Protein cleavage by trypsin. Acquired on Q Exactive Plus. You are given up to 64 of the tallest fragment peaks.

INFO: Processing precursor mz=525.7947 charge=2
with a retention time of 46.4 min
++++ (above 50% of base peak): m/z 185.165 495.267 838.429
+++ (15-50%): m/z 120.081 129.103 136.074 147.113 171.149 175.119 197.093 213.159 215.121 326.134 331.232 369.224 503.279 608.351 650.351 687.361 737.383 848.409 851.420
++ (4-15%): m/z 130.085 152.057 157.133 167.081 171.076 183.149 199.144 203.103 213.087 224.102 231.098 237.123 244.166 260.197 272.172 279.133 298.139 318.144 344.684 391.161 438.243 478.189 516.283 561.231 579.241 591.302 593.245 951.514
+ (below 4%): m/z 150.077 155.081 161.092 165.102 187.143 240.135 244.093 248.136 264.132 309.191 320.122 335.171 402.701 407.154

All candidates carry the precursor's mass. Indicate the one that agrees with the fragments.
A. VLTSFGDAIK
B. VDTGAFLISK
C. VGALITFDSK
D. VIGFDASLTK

A: VLTSFGDAIK. The number of matched b and y ions is 9 for A, 2 for B, 2 for C and 4 for D.

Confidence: 0.99
Assignments: y1 at 147.113, y2 at 260.197, y3 at 331.232, y5 at 503.279, y6 at 650.351, y7 at 737.383, y8 at 838.429, y9 at 951.514, b2 at 213.159, y1-H2O at 129.103, y1-NH3 at 130.085, a2 at 185.165, GDA internal at 244.093, FGD internal at 320.122, FGDA internal at 391.161, SFGD internal at 407.154, imm. F at 120.081